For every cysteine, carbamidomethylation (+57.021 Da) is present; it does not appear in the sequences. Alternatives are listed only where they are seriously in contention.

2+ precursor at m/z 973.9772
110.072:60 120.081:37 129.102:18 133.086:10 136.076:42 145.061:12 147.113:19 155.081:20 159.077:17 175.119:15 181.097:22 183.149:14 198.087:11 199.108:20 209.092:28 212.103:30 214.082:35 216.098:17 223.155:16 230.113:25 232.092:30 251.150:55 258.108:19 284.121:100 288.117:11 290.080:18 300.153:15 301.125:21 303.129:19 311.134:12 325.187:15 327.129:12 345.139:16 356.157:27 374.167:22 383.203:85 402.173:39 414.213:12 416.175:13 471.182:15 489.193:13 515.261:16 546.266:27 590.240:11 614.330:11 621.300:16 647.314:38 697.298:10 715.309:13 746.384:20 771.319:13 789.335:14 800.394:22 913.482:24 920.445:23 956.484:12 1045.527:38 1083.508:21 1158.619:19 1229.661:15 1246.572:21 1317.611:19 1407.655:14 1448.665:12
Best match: SGSAADTQAIADIVTYHLN
Confidence in the match: 0.99
Modified residues: none
Monoisotopic mass: 1945.9381 Da
Intensity explained: 55%
Bonds covered: 13 of 18
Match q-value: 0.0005
Cleavage: one end was not made by the enzyme
What each peak is: 383.20 y3, 546.27 y4, 647.31 y5, 746.38 y6, 1045.53 y9, 1158.62 y10, 1229.66 y11, 145.06 b2, 232.09 b3, 303.13 b4, 374.17 b5, 489.19 b6, 590.24 b7, 789.34 b9, 956.48 y8-H2O, 214.08 b3-H2O, 356.16 b5-H2O, 471.18 b6-H2O, 771.32 b9-H2O, 198.09 GSA-H2O internal, 212.10 SAA-H2O internal, 216.10 GSA internal, 230.11 SAA internal, 258.11 AAD internal, 288.12 ADT internal, 300.15 IAD internal, 327.13 DTQ-H2O internal, 345.14 DTQ internal, 402.17 TYH internal, 414.21 YHL internal, 416.18 ADTQ internal, 515.26 TYHL internal, 110.07 Imm-H, 136.08 Imm-Y

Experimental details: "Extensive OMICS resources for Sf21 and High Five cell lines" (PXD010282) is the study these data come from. Species listed for the study: Spodoptera frugiperda and Trichoplusia ni. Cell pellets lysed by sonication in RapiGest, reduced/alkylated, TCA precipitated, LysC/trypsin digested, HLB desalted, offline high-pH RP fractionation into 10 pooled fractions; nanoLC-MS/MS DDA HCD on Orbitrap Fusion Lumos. The sample: strain: Sf21; material: cells; extract: tryptic peptides, high pH reversed-phase prefractionated; method: MaxQuant Andromeda peak list, HCD FTMS. The protein sample was treated with trypsin for digestion. Fragment peaks have been charge-reduced to 1+ wherever their charge could be determined.